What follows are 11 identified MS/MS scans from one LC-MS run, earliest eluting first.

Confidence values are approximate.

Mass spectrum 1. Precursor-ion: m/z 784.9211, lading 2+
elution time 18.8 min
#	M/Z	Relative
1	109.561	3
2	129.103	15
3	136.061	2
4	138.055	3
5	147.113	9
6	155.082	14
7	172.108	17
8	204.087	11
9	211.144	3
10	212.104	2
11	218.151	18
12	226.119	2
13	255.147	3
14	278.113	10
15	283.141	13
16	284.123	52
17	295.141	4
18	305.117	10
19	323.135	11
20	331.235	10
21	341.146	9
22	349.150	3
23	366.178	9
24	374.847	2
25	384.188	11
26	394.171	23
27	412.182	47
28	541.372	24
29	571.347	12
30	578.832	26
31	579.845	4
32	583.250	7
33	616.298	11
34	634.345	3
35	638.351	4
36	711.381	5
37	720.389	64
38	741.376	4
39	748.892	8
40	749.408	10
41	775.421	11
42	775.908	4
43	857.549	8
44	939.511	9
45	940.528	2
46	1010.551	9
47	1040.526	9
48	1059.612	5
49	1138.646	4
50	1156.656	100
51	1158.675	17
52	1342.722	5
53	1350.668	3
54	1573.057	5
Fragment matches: {"y1-H2O": 129.103, "y1": 147.113, "int. GP": 155.082, "int. PI": 211.144, "int. GPG": 212.104, "y2": 218.151, "b3": 226.119, "a4": 255.147, "b4": 283.141, "int. PGE": 284.123, "y3": 331.235, "int. GPGE": 341.146, "a5": 384.188, "b5-H2O": 394.171, "b5": 412.182, "y5": 541.372, "y11²⁺": 578.832, "int. PSDSTK": 616.298, "y12-H2O²⁺": 634.345, "y14²⁺": 720.389, "y15²⁺": 748.892, "precursor-H2O²⁺": 775.421, "precursor-NH3²⁺": 775.908, "y8": 857.549, "y10": 1059.612, "y11-H2O": 1138.646, "y11": 1156.656, "y13": 1342.722}
Sequence: AGPGEPSDSTKPIIAK at M+1 (0.99)
PTMs: none
Elemental formula: C68H114N18O24
Bonds covered: 11 of 15

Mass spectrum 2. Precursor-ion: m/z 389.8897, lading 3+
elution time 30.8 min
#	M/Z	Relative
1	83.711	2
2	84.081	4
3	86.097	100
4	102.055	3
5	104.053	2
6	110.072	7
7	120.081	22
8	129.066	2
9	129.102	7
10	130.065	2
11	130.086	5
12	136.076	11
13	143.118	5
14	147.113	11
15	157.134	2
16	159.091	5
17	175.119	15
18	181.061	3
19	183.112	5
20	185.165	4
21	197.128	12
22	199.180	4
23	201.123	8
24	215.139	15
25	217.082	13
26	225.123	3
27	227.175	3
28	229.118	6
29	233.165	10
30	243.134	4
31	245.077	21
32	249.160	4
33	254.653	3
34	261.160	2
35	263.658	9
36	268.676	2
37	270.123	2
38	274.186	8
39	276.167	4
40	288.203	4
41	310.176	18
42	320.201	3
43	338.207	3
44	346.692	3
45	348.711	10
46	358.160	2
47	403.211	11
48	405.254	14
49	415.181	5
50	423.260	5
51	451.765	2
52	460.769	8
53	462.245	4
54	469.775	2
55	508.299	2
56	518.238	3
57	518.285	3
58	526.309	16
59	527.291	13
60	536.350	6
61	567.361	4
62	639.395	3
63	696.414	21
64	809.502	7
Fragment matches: {"Imm-L/I": 86.097, "Imm-E": 102.055, "Imm-H": 110.072, "y1": 175.119, "int. TL-H2O": 197.128, "a2": 201.123, "int. TL": 215.139, "int. DE-CO": 217.082, "int. EL-H2O": 225.123, "b2": 229.118, "int. EL": 243.134, "int. DE": 245.077, "y4-H2O²⁺": 254.653, "y4²⁺": 263.658, "y2": 288.203, "y5²⁺": 320.201, "y6²⁺": 348.711, "b3": 358.160, "y7²⁺": 405.254, "int. DELG": 415.181, "y8-H2O²⁺": 460.769, "y8²⁺": 469.775, "y4-H2O": 508.299, "y9-H2O²⁺": 518.285, "y4": 526.309, "y9²⁺": 527.291, "y5": 639.395, "y6": 696.414, "y7": 809.502}
Sequence: IDELGLHTLR at M+1 (0.99)
PTMs: none
Elemental formula: C51H87N15O16
Bonds covered: 8 of 9

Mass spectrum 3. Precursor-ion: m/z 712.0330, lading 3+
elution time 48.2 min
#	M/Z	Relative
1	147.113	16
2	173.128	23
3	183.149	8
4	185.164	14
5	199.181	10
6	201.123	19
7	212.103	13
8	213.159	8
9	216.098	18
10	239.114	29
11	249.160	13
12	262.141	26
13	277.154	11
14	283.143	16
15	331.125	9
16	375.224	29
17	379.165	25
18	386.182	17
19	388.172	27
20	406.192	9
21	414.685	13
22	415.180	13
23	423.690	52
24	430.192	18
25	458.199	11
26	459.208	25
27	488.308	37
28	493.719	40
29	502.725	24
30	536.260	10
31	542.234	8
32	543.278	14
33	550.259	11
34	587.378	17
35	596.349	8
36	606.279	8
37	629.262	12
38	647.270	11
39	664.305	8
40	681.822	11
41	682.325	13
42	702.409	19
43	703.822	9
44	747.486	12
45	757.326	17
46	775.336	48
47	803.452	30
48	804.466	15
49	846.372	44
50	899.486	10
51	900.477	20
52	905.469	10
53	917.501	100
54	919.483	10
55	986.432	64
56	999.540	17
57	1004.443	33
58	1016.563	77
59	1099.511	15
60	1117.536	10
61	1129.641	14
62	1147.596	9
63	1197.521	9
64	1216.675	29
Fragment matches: {"y1": 147.113, "int. SL-CO": 173.128, "int. LV-CO": 185.164, "int. SL": 201.123, "int. LV": 213.159, "int. SQ": 216.098, "b2": 239.114, "y2": 262.141, "int. NTD": 331.125, "y3": 375.224, "b7-H2O²⁺": 379.165, "b3": 386.182, "b7²⁺": 388.172, "b8-H2O²⁺": 414.685, "b8-NH3²⁺": 415.180, "b8²⁺": 423.690, "int. VNTD": 430.192, "b9²⁺": 459.208, "y4": 488.308, "b10-H2O²⁺": 493.719, "b10²⁺": 502.725, "b5-H2O": 542.234, "b11-H2O²⁺": 550.259, "y5": 587.378, "b6-H2O": 629.262, "y6": 702.409, "b7-H2O": 757.326, "b7": 775.336, "y7": 803.452, "b8": 846.372, "y8-H2O": 899.486, "y8": 917.501, "b10-H2O": 986.432, "y9-NH3": 999.540, "b10": 1004.443, "y9": 1016.563, "b11-H2O": 1099.511, "b11": 1117.536, "y10": 1129.641, "y11": 1216.675}
Sequence: THFSSSQAASLVNTDVLLDK at M+1 (0.99)
PTMs: none
Elemental formula: C92H149N25O33
Bonds covered: 15 of 19

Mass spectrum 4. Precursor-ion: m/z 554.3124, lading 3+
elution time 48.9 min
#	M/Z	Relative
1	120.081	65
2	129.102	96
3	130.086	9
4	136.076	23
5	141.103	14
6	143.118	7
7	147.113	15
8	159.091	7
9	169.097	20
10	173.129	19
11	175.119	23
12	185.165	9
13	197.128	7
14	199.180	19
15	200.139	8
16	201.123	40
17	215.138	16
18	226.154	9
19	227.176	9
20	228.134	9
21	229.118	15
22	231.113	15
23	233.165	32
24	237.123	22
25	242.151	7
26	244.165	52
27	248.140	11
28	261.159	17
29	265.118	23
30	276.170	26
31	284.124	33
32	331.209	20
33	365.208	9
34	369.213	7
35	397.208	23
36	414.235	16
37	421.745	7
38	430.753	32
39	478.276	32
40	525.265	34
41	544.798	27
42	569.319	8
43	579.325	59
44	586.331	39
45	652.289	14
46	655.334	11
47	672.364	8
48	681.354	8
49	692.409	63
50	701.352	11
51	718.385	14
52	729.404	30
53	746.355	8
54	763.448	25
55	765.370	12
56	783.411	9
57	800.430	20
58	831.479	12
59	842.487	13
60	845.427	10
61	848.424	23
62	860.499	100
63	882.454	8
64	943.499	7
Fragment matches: {"Imm-F": 120.081, "y1": 175.119, "b2": 276.170, "int. PGE": 284.124, "y3": 331.209, "int. PGEL": 397.208, "y8-H2O²⁺": 421.745, "y8²⁺": 430.753, "y4": 478.276, "int. PGELQ": 525.265, "y5": 579.325, "y6": 692.409, "y7": 763.448, "b7": 800.430, "y8-H2O": 842.487, "y8": 860.499}
Sequence: FKPGELQPALTFGVR at M+1 (0.99)
PTMs: none
Elemental formula: C78H122N20O20
Bonds covered: 8 of 14

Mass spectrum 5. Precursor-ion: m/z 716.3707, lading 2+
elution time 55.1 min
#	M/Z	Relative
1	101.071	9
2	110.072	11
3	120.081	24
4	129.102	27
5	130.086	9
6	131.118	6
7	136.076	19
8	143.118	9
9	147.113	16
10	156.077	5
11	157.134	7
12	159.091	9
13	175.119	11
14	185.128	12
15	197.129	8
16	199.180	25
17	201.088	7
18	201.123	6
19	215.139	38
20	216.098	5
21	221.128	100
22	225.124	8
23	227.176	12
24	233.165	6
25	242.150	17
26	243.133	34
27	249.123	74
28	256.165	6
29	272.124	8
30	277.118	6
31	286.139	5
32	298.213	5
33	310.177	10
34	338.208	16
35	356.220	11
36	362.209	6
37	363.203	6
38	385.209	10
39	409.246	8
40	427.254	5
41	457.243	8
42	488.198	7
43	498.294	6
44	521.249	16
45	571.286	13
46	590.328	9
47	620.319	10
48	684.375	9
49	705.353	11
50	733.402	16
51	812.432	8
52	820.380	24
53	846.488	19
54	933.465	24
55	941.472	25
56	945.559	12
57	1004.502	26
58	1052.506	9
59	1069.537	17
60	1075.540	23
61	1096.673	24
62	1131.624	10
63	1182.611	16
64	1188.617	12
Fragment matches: {"Imm-Q": 101.071, "Imm-F": 120.081, "y1-H2O": 129.102, "y1-NH3": 130.086, "Imm-Y": 136.076, "y1": 147.113, "a2": 221.128, "b2": 249.123, "y2": 310.177, "b3": 362.209, "y3": 457.243, "y4": 571.286, "y5": 684.375, "y6": 812.432, "y7": 941.472, "y8-NH3": 1052.506, "y8": 1069.537, "y9": 1182.611}
Sequence: TFLQEQLNFYK at M+1 (0.99)
PTMs: none
Elemental formula: C68H99N15O19
Bonds covered: 9 of 10

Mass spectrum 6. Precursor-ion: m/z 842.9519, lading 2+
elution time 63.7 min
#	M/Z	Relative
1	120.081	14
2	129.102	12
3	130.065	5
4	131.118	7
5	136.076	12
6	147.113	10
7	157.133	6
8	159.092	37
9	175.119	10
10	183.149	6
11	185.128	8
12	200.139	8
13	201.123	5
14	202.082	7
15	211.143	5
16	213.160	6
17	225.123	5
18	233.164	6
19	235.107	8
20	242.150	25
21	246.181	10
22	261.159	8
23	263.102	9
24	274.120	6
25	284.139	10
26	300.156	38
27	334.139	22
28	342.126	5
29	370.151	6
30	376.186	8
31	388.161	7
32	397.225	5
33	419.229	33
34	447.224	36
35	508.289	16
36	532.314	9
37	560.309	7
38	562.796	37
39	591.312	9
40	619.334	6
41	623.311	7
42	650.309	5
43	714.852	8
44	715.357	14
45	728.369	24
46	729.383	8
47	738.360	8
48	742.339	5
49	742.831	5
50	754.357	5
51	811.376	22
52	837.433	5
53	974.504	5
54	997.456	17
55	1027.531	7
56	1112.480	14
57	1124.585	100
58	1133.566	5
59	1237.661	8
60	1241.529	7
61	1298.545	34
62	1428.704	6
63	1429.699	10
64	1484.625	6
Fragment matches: {"Imm-F": 120.081, "a2": 157.133, "Imm-W": 159.092, "int. LP-CO": 183.149, "b2": 185.128, "int. TV": 201.123, "int. LP": 211.143, "int. FL-CO": 233.164, "int. DF-CO": 235.107, "int. FL": 261.159, "int. DF": 263.102, "int. PW": 284.139, "b3": 300.156, "int. ADF": 334.139, "int. DFL": 376.186, "int. LPW": 397.225, "a4": 419.229, "b4": 447.224, "a5": 532.314, "b5": 560.309, "y9²⁺": 562.796, "y5": 591.312, "y10²⁺": 619.334, "y6": 728.369, "y8": 1027.531, "y9": 1124.585, "y10": 1237.661}
Sequence: IADFLPWIHTTVRD at M+1 (0.99)
PTMs: none
Elemental formula: C79H118N20O21
Bonds covered: 7 of 13

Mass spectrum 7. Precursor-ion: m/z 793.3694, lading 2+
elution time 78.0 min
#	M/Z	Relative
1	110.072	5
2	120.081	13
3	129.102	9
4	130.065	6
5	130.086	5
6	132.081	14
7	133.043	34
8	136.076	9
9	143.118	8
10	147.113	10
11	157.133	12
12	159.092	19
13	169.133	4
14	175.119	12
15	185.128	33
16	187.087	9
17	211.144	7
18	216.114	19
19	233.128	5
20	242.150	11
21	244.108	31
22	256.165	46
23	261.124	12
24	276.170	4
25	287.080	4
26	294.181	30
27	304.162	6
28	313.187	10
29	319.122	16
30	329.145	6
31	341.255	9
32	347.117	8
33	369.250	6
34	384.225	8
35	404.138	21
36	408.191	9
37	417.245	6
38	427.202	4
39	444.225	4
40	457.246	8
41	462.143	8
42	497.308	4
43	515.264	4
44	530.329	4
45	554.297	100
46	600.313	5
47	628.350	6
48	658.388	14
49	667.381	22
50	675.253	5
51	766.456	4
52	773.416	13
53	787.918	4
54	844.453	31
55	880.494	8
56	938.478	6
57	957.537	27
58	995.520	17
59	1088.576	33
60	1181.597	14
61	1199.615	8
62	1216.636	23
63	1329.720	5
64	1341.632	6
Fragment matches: {"Imm-F": 120.081, "y1-H2O": 129.102, "y1-NH3": 130.086, "Imm-C(cam)": 133.043, "Imm-Y": 136.076, "y1": 147.113, "Imm-W": 159.092, "a2": 216.114, "b2": 244.108, "y2-H2O": 276.170, "y2": 294.181, "int. DNV": 329.145, "b3": 404.138, "int. PYF": 408.191, "y3": 457.246, "int. C(cam)WD": 462.143, "y4": 554.297, "y5": 667.381, "y6": 766.456, "y7": 880.494, "y8": 995.520, "y9": 1181.597, "y10": 1341.632}
Sequence: GWC(cam)WDNVLPYFK at M+1 (0.99)
PTMs: carbamidomethylation on C3
Elemental formula: C77H101N17O18S
Bonds covered: 10 of 11

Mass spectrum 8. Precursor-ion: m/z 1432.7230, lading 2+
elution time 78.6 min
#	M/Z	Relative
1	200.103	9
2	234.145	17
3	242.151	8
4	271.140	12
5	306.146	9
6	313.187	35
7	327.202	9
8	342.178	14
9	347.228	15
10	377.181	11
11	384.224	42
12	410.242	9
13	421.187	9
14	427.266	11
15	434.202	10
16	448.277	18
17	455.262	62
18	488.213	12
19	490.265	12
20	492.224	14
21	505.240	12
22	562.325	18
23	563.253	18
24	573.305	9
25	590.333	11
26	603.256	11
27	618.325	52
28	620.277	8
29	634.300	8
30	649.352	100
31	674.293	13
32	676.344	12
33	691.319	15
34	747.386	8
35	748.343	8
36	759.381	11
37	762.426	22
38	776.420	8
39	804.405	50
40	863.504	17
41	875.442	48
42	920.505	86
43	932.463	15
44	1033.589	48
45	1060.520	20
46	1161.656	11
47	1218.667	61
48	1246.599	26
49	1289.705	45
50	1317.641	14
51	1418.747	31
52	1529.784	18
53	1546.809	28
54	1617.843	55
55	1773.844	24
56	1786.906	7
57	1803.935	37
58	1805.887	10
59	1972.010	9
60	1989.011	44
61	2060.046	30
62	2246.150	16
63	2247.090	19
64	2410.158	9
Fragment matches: {"int. QA": 200.103, "y2": 234.145, "int. IQ": 242.151, "int. QAA": 271.140, "int. AAY": 306.146, "b3": 313.187, "y3": 347.228, "b4": 384.224, "int. AYW": 421.187, "a5": 427.266, "int. QAAY": 434.202, "y4": 448.277, "b5": 455.262, "int. AAYW": 492.224, "y5": 562.325, "a6": 590.333, "b6": 618.325, "y6": 649.352, "b7": 804.405, "b8": 875.442, "y9": 920.505, "b9": 932.463, "y10": 1033.589, "b10": 1060.520, "y11": 1161.656, "y12": 1218.667, "b11": 1246.599, "y13": 1289.705, "b12": 1317.641, "y14": 1418.747, "y15-NH3": 1529.784, "y15": 1546.809, "y16": 1617.843, "y17-NH3": 1786.906, "y17": 1803.935, "y19": 1989.011, "y20": 2060.046}
Sequence: AIQAAYWAGQWAQEAGQLGTISNTLSK at M+1 (0.99)
PTMs: none
Elemental formula: C128H195N35O40
Bonds covered: 21 of 26

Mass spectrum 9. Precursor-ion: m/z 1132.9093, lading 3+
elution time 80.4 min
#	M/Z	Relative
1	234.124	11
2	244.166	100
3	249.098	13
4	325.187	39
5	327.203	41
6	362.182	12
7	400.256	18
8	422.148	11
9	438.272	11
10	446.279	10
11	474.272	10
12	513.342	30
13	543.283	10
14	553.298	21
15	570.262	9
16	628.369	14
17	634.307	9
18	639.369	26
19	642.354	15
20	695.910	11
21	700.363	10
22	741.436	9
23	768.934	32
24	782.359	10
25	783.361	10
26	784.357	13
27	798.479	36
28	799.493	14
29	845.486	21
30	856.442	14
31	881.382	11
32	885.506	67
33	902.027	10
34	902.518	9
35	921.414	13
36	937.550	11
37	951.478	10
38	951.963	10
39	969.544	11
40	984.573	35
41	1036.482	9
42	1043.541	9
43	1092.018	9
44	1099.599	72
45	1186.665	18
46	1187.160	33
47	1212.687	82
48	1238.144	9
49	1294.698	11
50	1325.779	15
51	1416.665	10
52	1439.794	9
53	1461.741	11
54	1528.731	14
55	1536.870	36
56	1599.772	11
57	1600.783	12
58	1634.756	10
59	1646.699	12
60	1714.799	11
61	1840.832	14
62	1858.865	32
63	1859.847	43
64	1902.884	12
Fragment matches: {"y2": 244.166, "int. PNI": 325.187, "b3": 327.203, "y4": 400.256, "int. NFC(cam)": 422.148, "int. PNIL": 438.272, "a4": 446.279, "b4": 474.272, "y5": 513.342, "int. PNILD": 553.298, "y6": 628.369, "b5": 634.307, "y15²⁺": 768.934, "y8": 798.479, "y9": 885.506, "b17-NH3²⁺": 921.414, "y10": 984.573, "b20²⁺": 1092.018, "y11": 1099.599, "y12": 1212.687, "y13": 1325.779, "b13": 1528.731, "y15": 1536.870, "b14": 1599.772, "b14 iso1": 1600.783, "b15": 1714.799, "b17-H2O": 1840.832, "b17": 1858.865}
Sequence: LVNFC(cam)LSSPHMEIADGSPNILDVSGLDLGVPK at M+2 (0.99)
PTMs: carbamidomethylation on C5
Elemental formula: C149H240N38O48S2
Bonds covered: 17 of 31

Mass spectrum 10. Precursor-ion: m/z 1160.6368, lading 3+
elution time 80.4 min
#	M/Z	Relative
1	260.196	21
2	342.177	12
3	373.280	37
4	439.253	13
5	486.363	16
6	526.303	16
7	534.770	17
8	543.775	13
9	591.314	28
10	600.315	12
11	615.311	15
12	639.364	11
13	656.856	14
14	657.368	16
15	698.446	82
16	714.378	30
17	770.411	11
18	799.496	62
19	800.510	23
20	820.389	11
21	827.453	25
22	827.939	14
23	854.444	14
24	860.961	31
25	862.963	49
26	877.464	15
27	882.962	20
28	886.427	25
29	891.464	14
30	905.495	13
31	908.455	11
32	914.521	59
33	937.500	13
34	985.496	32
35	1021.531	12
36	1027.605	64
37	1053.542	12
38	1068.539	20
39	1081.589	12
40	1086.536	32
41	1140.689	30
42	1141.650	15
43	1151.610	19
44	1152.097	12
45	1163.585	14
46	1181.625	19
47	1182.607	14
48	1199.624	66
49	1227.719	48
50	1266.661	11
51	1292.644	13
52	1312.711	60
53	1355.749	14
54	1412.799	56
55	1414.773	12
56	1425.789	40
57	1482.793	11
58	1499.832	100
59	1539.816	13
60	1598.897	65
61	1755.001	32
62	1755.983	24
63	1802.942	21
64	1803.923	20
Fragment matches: {"y2": 260.196, "int. LNN": 342.177, "y3": 373.280, "int. PDIL": 439.253, "y4": 486.363, "b10-H2O²⁺": 534.770, "b10²⁺": 543.775, "b11-H2O²⁺": 591.314, "b11²⁺": 600.315, "b5": 615.311, "b12²⁺": 656.856, "y6": 698.446, "b6": 714.378, "b14²⁺": 770.411, "y7": 799.496, "b15²⁺": 827.453, "b16-NH3²⁺": 854.444, "b16²⁺": 862.963, "b17-NH3²⁺": 882.962, "b8": 886.427, "b17²⁺": 891.464, "y8": 914.521, "b9": 985.496, "y9": 1027.605, "b10-H2O": 1068.539, "b10": 1086.536, "y10": 1140.689, "b11-H2O": 1181.625, "b11-NH3": 1182.607, "b11": 1199.624, "y11": 1227.719, "b12": 1312.711, "y13": 1412.799, "b13": 1425.789, "y14-NH3": 1482.793, "y14": 1499.832, "y15": 1598.897, "y17": 1755.001}
Sequence: KTQQEVGDVTILLNNAGVVSGQSLLDTPDILIK at M+1 (0.99)
PTMs: none
Elemental formula: C152H260N40O52
Bonds covered: 24 of 32

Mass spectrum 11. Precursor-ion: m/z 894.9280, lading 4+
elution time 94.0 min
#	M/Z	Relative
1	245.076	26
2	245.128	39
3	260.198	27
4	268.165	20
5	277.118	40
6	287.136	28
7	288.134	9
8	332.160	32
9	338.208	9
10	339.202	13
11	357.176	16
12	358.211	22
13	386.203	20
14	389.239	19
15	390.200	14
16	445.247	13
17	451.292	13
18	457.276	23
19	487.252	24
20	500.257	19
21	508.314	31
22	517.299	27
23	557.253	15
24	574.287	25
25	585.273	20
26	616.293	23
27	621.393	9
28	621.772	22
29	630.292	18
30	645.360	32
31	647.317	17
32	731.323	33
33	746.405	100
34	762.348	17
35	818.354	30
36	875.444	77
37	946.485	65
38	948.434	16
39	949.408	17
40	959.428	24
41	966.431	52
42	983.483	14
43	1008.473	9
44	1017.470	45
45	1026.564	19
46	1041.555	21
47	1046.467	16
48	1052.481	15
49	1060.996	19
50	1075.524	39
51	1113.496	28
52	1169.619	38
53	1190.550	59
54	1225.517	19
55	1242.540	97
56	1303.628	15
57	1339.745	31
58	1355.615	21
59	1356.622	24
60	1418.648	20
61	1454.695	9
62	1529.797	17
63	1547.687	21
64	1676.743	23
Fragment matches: {"int. ED": 245.076, "int. PF": 245.128, "y2": 260.198, "int. FE": 277.118, "b3": 287.136, "int. SPF": 332.160, "int. PFL": 358.211, "b4": 386.203, "y3": 389.239, "int. FEI": 390.200, "int. PFLE": 487.252, "y4": 517.299, "int. PFLEE": 616.293, "b6-NH3": 630.292, "y5": 645.360, "b6": 647.317, "int. PFLEED": 731.323, "y6": 746.405, "b7": 762.348, "y7": 875.444, "y8": 946.485, "b9-H2O": 948.434, "b9-NH3": 949.408, "b9": 966.431, "y17-H2O²⁺": 1008.473, "y17²⁺": 1017.470, "y18-NH3²⁺": 1052.481, "y18²⁺": 1060.996, "y9": 1075.524, "b10": 1113.496, "y10": 1190.550, "b11-NH3": 1225.517, "b11": 1242.540, "y11": 1303.628, "b12": 1355.615, "b12 iso1": 1356.622, "y12": 1418.648, "b13": 1454.695, "y13": 1547.687, "y14": 1676.743}
Sequence: TGQVNFDGFFEIVSPFLEEDLDEAETQQELK at M+2 (0.99)
PTMs: none
Elemental formula: C160H236N36O57
Bonds covered: 23 of 30

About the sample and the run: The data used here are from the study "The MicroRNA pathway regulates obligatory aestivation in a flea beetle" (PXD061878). The sample material stems from Psylliodes chrysocephalus. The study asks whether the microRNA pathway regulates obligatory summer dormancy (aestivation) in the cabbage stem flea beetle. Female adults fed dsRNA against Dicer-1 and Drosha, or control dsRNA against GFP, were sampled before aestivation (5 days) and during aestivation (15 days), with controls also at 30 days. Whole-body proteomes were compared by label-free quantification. Proteolysis: trypsin. These are HCD spectra acquired on Q Exactive.